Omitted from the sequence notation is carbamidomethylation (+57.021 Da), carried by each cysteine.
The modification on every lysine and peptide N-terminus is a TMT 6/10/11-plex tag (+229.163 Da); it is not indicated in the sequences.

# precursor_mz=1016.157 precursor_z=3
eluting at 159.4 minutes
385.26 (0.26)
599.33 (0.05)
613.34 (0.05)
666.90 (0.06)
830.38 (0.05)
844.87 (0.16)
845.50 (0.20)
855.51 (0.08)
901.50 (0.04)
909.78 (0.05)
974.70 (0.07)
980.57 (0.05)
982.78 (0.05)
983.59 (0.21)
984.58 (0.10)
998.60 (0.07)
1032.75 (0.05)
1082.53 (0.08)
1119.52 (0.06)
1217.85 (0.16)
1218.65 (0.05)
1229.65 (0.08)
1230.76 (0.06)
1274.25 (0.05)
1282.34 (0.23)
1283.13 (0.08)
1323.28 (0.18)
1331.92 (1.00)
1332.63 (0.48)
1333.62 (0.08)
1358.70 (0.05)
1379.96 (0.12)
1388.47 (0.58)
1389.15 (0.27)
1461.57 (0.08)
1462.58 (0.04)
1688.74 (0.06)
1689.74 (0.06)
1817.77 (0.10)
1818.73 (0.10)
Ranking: {"CASGPQCENVENLEFVQNQEVLPR": "90%"}
Calculated monoisotopic mass: 3045.4487 Da; Bonds covered: 13 of 23; Protein: Protein transport protein Sec16A (Sec16a, E9QAT4); Residues the ladder does not order: C1-Q6, C7-E8, N9-V10, N12-L13, N18-Q19, P23-R24
Labelled peaks: 385.26 is y3+, 613.34 is y5+, 666.90 is b10++, 830.38 is b6+, 844.87 is b13++, 855.51 is y7+, 983.59 is y8+, 984.58 is y8+ M+1, 1032.75 is b16++, 1082.53 is y9+, 1119.52 is b8+, 1217.85 is b19++, 1229.65 is y10+, 1230.76 is y10+ M+1, 1282.34 is b20++, 1331.92 is b21++, 1332.63 is b10+, 1333.62 is b10+ M+1, 1358.70 is y11+, 1388.47 is b22++, 1461.57 is b11+, 1462.58 is b11+ M+1, 1688.74 is b13+, 1689.74 is b13+ M+1, 1817.77 is b14+, 1818.73 is b14+ M+1

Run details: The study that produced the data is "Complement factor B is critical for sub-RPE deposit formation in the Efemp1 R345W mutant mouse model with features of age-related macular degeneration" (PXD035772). Sample: Mus musculus. Cleavage enzyme: trypsin. Precursors were fragmented using CID; instrument: Orbitrap Fusion Lumos. Low-resolution MS/MS; allow 0.5 m/z on fragment masses.